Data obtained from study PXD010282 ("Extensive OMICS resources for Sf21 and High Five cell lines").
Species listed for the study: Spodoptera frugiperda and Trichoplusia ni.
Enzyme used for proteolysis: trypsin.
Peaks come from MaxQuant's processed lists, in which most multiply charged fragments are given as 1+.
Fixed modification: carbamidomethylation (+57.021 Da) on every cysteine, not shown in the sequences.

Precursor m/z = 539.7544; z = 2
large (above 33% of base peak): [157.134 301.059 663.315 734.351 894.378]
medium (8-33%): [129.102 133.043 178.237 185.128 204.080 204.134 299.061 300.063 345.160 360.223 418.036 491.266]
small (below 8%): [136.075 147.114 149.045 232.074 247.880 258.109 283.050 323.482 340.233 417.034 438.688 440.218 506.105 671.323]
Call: ALCAGDMGVGK - 0.99
Modified residues: only the fixed ones; Neutral mass: 1077.494 Da
Peak labels:
ion	m/z
y1	147.114
y2	204.134
y4	360.223
y5	491.266
y7	663.315
y8	734.351
y9	894.378
b2	185.128
b3	345.160
y1-H2O	129.102
y9-H2O^2	438.688
a2	157.134
int CA-CO	204.080
int CA	232.074
Imm-C(cam)	133.043